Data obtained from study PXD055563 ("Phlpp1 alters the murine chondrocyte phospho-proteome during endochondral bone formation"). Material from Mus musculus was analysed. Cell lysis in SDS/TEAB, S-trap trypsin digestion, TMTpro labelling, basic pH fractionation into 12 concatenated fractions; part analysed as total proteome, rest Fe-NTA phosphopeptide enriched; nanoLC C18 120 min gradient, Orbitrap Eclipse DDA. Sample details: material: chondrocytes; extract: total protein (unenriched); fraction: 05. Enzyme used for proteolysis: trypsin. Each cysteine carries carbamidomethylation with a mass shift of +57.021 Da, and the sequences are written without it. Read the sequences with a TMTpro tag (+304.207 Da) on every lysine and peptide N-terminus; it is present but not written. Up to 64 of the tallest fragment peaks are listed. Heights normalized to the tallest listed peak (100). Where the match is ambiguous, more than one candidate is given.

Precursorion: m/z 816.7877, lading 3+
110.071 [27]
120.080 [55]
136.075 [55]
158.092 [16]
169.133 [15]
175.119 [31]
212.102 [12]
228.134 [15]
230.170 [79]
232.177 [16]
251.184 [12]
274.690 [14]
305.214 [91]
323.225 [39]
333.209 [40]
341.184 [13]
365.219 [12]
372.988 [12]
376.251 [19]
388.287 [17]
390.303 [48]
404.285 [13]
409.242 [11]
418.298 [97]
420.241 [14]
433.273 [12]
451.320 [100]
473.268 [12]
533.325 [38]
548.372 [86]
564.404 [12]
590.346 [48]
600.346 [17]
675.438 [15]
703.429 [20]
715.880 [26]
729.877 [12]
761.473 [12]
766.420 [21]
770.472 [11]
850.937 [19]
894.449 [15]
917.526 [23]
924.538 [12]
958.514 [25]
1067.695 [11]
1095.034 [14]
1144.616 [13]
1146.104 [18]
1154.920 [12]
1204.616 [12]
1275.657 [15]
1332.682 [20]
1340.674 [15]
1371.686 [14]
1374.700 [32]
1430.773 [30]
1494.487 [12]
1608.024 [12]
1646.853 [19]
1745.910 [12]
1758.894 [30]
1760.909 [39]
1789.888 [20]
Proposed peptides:
1. LDGLVDTPTGYIESLPK + a sodium ion in place of a proton (+21.982 Da) (site open), 90%
Protein: Nucleosome assembly protein 1-like 1 (Nap1l1, P28656) | Position in protein: 56-72 | Taxon: Mus musculus
Labelled peaks:
110.071 [27] <none>
120.080 [55] <none>
136.075 [55] <immonium Y>
158.092 [16] <none>
169.133 [15] <none>
175.119 [31] <none>
212.102 [12] <none>
228.134 [15] <none>
230.170 [79] <none>
232.177 [16] <none>
251.184 [12] <none>
274.690 [14] <y2^2+>
305.214 [91] <tag ion>
323.225 [39] <none>
333.209 [40] <none>
341.184 [13] <none>
365.219 [12] <none>
372.988 [12] <none>
376.251 [19] <none>
388.287 [17] <none>
390.303 [48] <a1>
404.285 [13] <none>
409.242 [11] <none>
418.298 [97] <b1>
420.241 [14] <none>
433.273 [12] <none>
451.320 [100] <y1>
473.268 [12] <none>
533.325 [38] <b2>
548.372 [86] <y2>
564.404 [12] <none>
590.346 [48] <b3>
600.346 [17] <none>
675.438 [15] <a4>
703.429 [20] <b4>
715.880 [26] <none>
729.877 [12] <none>
761.473 [12] <none>
766.420 [21] <y11^2+>
770.472 [11] <none>
850.937 [19] <none>
894.449 [15] <none>
917.526 [23] <b6>
924.538 [12] <none>
958.514 [25] <y15^2+>
1067.695 [11] <none>
1095.034 [14] <none>
1144.616 [13] <none>
1146.104 [18] <none>
1154.920 [12] <none>
1204.616 [12] <none>
1275.657 [15] <none>
1332.682 [20] <none>
1340.674 [15] <none>
1371.686 [14] <none>
1374.700 [32] <none>
1430.773 [30] <y10>
1494.487 [12] <none>
1608.024 [12] <none>
1646.853 [19] <y12>
1745.910 [12] <y13>
1758.894 [30] <none>
1760.909 [39] <none>
1789.888 [20] <none>